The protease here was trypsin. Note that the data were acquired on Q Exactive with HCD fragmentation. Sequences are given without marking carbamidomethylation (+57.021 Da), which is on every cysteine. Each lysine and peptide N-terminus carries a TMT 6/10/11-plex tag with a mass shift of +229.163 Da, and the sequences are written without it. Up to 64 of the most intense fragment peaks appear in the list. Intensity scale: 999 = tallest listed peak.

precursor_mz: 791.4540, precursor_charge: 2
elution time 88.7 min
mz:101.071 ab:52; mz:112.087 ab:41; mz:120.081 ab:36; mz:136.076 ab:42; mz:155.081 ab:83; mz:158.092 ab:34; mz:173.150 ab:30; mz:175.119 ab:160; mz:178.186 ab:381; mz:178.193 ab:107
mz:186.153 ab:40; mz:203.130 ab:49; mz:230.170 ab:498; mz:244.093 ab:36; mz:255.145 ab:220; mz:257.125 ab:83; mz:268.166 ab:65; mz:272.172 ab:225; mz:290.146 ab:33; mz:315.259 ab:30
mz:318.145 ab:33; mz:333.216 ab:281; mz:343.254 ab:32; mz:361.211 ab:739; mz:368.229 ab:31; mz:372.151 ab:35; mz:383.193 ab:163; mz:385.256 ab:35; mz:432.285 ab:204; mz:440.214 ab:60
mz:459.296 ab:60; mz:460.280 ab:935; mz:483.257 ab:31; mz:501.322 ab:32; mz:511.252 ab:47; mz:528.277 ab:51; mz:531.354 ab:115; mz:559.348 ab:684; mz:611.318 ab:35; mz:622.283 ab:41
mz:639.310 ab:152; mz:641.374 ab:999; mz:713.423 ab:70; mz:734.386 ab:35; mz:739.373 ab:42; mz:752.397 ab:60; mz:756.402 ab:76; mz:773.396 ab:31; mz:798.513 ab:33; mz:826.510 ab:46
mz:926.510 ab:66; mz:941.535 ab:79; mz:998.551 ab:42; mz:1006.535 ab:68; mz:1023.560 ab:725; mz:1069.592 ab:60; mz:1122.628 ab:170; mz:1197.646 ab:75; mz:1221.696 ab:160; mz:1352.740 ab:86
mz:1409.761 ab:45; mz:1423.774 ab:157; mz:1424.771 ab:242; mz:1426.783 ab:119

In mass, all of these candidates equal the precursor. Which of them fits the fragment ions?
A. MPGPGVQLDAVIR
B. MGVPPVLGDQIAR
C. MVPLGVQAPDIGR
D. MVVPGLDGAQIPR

Candidate D. Matched b and y ions by option: 3 for A, 3 for B, 7 for C and 18 for D.

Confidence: secure, 99%
Peak annotations:
| m/z | ion |
|---|---|
| 175.119 | y1 |
| 272.172 | y2 |
| 385.256 | y3 |
| 641.374 | y6 |
| 756.402 | y7 |
| 926.510 | y9 |
| 1023.560 | y10 |
| 1122.628 | y11 |
| 1221.696 | y12 |
| 361.211 | b1 |
| 460.280 | b2 |
| 559.348 | b3 |
| 713.423 | b5 |
| 826.510 | b6 |
| 941.535 | b7 |
| 998.551 | b8 |
| 1069.592 | b9 |
| 1197.646 | b10 |
| 158.092 | y1-NH3 |
| 255.145 | y2-NH3 |
| 368.229 | y3-NH3 |
| 739.373 | y7-NH3 |
| 1006.535 | y10-NH3 |
| 333.216 | a1 |
| 432.285 | a2 |
| 531.354 | a3 |
| 798.513 | a6 |
| 155.081 | int PG |
| 244.093 | int DGA |
| 257.125 | int GAQ |
| 268.166 | int PGL |
| 372.151 | int DGAQ |
| 383.193 | int PGLD |
| 440.214 | int PGLDG |
| 511.252 | int PGLDGA |
| 101.071 | immonium Q |
| 112.087 | immonium R-NH3 |
| 230.170 | tag ion |